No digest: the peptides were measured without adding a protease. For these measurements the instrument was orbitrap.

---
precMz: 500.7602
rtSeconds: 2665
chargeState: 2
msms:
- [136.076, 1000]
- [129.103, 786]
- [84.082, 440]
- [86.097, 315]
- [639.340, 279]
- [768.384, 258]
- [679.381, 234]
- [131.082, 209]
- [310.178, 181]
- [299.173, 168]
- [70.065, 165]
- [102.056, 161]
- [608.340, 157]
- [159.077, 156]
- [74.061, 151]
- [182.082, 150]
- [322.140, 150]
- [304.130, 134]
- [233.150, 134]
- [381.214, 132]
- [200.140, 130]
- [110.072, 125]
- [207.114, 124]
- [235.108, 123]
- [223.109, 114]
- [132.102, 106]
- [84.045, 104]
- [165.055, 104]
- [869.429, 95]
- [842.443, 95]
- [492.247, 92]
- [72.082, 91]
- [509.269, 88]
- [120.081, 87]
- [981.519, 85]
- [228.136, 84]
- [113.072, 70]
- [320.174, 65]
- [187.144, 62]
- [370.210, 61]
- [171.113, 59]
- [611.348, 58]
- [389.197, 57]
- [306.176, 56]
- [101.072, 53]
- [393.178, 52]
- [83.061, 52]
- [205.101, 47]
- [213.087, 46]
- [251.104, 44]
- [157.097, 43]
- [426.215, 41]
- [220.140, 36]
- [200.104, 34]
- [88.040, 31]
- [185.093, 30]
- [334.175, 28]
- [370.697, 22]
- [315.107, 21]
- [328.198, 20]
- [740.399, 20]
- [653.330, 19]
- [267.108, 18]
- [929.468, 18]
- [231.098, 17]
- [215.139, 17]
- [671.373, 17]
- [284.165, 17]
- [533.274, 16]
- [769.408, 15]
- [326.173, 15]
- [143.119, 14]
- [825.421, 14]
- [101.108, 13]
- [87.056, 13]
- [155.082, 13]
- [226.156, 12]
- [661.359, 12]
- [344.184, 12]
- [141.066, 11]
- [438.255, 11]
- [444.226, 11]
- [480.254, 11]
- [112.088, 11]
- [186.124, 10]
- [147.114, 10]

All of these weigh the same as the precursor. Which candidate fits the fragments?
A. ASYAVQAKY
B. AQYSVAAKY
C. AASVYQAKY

A
Totals of matched b and y ions: 12 for A, 5 for B and 6 for C.

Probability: 99%
Peaks accounted for: V immonium (72.08), Q-NH3 immonium (84.05), K-NH3 immonium (84.08), Q immonium (101.07), K immonium (101.11), a2 (131.08), Y immonium (136.08), b2-H2O (141.07), b2 (159.08), y1 (182.08), internal AVQ (299.17), b3-H2O (304.13), y2 (310.18), b3 (322.14), internal QAK (328.20), internal YAV (334.18), internal AVQA (370.21), y3 (381.21), b4 (393.18), b5 (492.25), y4 (509.27), y5 (608.34), y6 (679.38), y7-NH3 (825.42), y7 (842.44), y8 (929.47)